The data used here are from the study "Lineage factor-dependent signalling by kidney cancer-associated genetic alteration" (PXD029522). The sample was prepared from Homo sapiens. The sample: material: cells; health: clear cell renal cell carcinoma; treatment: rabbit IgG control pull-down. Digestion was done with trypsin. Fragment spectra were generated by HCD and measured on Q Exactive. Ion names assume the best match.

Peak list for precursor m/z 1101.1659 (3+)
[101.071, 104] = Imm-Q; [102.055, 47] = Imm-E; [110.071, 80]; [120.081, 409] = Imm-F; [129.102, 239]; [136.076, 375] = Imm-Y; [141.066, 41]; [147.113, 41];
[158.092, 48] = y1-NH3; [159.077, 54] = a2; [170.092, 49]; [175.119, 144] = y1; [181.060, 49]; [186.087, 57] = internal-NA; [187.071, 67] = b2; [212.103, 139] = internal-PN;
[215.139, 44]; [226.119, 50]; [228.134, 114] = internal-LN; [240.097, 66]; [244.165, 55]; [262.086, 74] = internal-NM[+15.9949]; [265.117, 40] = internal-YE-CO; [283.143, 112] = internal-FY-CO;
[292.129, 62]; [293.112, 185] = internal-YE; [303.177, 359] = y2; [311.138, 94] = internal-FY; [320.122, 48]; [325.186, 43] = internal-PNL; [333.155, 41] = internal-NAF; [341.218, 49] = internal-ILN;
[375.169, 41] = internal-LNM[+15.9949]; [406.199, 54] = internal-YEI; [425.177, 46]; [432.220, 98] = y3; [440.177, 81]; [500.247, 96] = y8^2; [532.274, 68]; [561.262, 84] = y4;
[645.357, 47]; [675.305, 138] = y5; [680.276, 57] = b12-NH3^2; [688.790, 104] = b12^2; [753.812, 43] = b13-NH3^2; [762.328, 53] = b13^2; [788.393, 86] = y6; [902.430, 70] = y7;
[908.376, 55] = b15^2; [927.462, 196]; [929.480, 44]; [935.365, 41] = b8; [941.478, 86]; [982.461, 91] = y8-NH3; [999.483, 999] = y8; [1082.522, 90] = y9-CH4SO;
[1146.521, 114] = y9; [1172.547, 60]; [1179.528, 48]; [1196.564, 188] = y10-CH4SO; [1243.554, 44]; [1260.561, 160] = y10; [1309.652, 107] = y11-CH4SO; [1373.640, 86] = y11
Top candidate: ADNN[+0.9840]FN[+0.9840]KEQQNAFYEILNM[+15.9949]PNLNEEQR (very low) / ADN[+0.9840]N[+0.9840]FNKEQQNAFYEILNM[+15.9949]PNLNEEQR (very low) / ADN[+0.9840]NFN[+0.9840]KEQQNAFYEILNM[+15.9949]PNLNEEQR (very low) / ADNN[+0.9840]FNKEQQN[+0.9840]AFYEILNM[+15.9949]PNLNEEQR (very low)
Too few site-determining ions to place the modification firmly.